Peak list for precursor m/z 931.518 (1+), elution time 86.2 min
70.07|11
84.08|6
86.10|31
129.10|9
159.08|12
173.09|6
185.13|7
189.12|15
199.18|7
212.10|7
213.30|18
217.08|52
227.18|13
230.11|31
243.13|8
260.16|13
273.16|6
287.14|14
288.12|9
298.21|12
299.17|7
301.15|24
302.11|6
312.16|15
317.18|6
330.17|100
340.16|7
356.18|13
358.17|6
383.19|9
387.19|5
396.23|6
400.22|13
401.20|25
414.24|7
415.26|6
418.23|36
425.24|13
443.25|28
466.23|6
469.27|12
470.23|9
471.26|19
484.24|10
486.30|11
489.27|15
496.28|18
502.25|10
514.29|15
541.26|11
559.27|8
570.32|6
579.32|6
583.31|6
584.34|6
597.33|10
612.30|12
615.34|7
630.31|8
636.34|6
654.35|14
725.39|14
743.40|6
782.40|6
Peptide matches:
- SELLATGAGL (prob. 99%)
Mods: none
Elemental formula: C40H70N10O15
Monoisotopic mass: 930.5022 Da
Explained intensity: 68%
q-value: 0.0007
Source protein: Suppressor of SWI4 1 homolog (PPAN, Q9NQ55)
Location: 228-237
Protein's organism: Homo sapiens
Precursor neutral mass: 930.511 Da
Order taken from the database: S1-E2, G9-L10
Matched peaks:
* 189.12 = y2
* 260.16 = y3
* 317.18 = y4
* 418.23 = y5
* 489.27 = y6
* 217.08 = b2
* 330.17 = b3
* 443.25 = b4
* 514.29 = b5
* 615.34 = b6
* 743.40 = b8
* 299.17 = y4-H2O
* 400.22 = y5-H2O
* 471.26 = y6-H2O
* 584.34 = y7-H2O
* 496.28 = b5-H2O
* 597.33 = b6-H2O
* 654.35 = b7-H2O
* 725.39 = b8-H2O
* 782.40 = b9-H2O
* 415.26 = a4
* 486.30 = a5
* 159.08 = internal TG
* 173.09 = internal AT
* 185.13 = internal LA
* 199.18 = internal LL-CO
* 212.10 = internal ATG-H2O
* 227.18 = internal LL
* 230.11 = internal ATG
* 243.13 = internal EL
* 287.14 = internal TGAG
* 298.21 = internal LLA
* 301.15 = internal ATGA
* 86.10 = imm L/I

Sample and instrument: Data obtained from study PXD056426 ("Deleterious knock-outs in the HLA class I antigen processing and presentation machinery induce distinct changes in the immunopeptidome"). The sample material stems from Homo sapiens. Conditions of this sample: strain: HAP1; material: cultured cells; extract: HLA class I immunopeptides (W6/32 immunoprecipitation). Prep note: protease digestion skipped. How were the spectra acquired? On Q Exactive HF, using HCD.